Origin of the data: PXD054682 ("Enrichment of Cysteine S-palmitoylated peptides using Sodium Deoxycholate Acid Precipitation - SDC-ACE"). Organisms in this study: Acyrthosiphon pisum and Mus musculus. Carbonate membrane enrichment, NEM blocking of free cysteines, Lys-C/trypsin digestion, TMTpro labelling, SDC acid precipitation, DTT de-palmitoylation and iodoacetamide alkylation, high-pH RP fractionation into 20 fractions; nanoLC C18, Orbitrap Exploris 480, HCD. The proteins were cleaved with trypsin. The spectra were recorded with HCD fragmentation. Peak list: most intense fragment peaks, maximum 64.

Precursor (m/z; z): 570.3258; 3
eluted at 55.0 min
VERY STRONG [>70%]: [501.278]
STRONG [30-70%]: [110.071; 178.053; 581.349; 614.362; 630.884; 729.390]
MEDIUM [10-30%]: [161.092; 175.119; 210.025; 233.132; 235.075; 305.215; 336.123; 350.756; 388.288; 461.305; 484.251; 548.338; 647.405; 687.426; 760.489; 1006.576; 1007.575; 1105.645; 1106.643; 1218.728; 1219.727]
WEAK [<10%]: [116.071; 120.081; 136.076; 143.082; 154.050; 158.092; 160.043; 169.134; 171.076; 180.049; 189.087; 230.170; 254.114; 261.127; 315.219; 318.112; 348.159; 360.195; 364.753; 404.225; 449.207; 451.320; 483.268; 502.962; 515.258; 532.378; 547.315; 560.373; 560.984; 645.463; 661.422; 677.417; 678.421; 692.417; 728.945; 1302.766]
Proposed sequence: TSM(+15.99)LVK(+304.21)DLPTGAR
Confidence: firm
Close rivals: none in contention
PTMs: oxidation on M3 and a TMTpro tag on K6
Chemical formula: C67[13C]7H130N18[15N]2O23S
Calculated monoisotopic mass: 1707.9514 Da
Precursor mass error: +2.4 ppm
Share of listed intensity explained: 61%
Cleavages seen: 9 of 12
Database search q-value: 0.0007
Measured neutral mass: 1707.956 Da
Matched peaks: 158.092 = y1-NH3; 161.092 = a2; 171.076 = b2-H2O; 175.119 = y1; 189.087 = b2; 233.132 = internal M(+15.99)L-CO; 235.075 = internal SM(+15.99); 261.127 = internal M(+15.99)L; 305.215 = tag ion; 318.112 = b3-H2O; 336.123 = b3; 348.159 = internal SM(+15.99)L; 360.195 = internal M(+15.99)LV; 404.225 = y4; 449.207 = b4; 483.268 = y5-H2O; 484.251 = y5-NH3; 501.278 = y5; 532.378 = internal VK(+304.21); 548.338 = internal K(+304.21)D; 581.349 = y8^2; 614.362 = y6; 630.884 = y9^2; 645.463 = internal LVK(+304.21); 647.405 = internal VK(+304.21)D; 661.422 = internal K(+304.21)DL; 678.421 = y10-H2O^2; 687.426 = y10^2; 729.390 = y7; 760.489 = internal LVK(+304.21)D